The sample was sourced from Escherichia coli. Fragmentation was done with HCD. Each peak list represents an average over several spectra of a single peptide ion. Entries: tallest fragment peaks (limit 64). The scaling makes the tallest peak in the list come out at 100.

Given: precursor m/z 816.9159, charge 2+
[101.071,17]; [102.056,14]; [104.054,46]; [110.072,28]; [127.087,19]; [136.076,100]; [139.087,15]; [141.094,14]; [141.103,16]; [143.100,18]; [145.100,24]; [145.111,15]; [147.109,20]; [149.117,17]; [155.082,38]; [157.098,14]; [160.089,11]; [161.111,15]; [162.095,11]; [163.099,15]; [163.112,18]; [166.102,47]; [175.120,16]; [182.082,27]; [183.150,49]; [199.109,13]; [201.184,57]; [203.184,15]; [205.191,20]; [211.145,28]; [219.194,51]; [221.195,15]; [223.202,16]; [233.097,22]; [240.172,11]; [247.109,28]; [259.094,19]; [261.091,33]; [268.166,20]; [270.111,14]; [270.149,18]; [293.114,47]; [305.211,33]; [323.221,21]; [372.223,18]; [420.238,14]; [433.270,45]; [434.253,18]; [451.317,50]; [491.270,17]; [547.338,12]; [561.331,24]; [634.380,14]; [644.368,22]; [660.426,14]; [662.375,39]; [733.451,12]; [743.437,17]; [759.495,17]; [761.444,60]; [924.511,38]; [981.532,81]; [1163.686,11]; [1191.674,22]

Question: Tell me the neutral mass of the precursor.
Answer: (m/z − 1.00728) × 2 = 1631.817 Da.

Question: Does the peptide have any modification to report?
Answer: Yes, this peptide has an iTRAQ 8-plex tag on the N-terminus.

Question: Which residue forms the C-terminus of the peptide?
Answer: Y, that is, tyrosine.

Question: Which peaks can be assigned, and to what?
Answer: 182.082: y1 +Y, 433.270: b1 +[iTRAQ8plex]-Q, 561.331: b2 +Q, 662.375: b3 +T, 761.444: b4 +V, 924.511: b5 +Y, 981.532: b6 +G, 1191.674: b8 +PL, 293.114: y2-H2O, 644.368: b3-H2O, 743.437: b4-H2O, 634.380: a3, 733.451: a4, 1163.686: a8, 268.166: internal GPL, 101.071: imm(Q), 102.056: imm(E), 104.054: imm(M), 136.076: imm(Y), 305.211: tag ion

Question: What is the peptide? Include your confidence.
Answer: [iTRAQ8plex]-QQTVYGPLMEY
Conf.: almost certain

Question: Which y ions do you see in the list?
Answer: y1.

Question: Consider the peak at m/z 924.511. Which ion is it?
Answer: For m/z 924.511, the assignment is b5: the first 5 residues (QQTVY), charge 1+.

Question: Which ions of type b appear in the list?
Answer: b1, b2, b3, b4, b5, b6 and b8.

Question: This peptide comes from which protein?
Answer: Acid stress protein IbaG (ibaG, P0A9W6), residues 46 to 56.